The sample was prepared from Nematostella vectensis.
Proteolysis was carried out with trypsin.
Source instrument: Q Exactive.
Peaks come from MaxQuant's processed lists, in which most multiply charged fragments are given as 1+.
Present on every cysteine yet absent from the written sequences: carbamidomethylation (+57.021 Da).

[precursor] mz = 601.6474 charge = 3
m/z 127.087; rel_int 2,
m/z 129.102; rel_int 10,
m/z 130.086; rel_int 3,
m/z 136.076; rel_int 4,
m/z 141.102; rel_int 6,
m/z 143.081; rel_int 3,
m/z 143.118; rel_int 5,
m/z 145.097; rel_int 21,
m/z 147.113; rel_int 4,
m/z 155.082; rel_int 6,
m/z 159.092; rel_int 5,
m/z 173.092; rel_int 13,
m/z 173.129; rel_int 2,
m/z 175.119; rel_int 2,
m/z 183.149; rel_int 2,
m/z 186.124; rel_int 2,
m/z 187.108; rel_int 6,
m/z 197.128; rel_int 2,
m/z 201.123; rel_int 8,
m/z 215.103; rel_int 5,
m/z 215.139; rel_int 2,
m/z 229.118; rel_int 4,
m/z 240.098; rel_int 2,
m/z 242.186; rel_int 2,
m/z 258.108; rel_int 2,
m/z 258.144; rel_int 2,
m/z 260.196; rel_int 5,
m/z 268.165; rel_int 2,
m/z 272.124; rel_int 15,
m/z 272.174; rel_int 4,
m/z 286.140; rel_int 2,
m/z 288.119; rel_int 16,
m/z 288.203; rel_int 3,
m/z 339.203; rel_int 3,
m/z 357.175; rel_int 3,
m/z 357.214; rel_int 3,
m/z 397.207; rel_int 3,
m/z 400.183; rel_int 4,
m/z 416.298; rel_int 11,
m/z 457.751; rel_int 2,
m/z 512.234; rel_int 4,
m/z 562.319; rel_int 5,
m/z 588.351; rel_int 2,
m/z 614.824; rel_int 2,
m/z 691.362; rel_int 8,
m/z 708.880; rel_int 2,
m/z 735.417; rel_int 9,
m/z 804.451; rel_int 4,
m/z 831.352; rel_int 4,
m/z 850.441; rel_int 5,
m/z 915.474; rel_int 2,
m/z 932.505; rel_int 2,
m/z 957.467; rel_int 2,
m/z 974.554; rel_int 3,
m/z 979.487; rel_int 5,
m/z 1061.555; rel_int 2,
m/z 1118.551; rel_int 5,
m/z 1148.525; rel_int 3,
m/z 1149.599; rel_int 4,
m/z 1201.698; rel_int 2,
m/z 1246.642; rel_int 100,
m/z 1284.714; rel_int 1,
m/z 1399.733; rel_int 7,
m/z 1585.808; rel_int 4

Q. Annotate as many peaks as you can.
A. 147.113 [y1] | 416.298 [y3] | 588.351 [y5] | 735.417 [y6] | 850.441 [y7] | 979.487 [y8] | 1149.599 [y10] | 1246.642 [y11] | 708.880 [y13 2+] | 173.092 [b2] | 288.119 [b3] | 129.102 [y1-H2O] | 130.086 [y1-NH3] | 614.824 [y11-H2O 2+] | 1399.733 [y13-NH3] | 155.082 [b2-H2O] | 145.097 [a2] | 187.108 [internal DV-CO] | 201.123 [internal DL-CO] | 215.103 [internal DV] | 229.118 [internal DL] | 268.165 [internal GIP] | 272.124 [internal DVG] | 286.140 [internal ADV] | 397.207 [internal PGLE] | 512.234 [internal PGLED]

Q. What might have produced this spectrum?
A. TADVGIPGLEDFGDLRK
Confidence: 0.98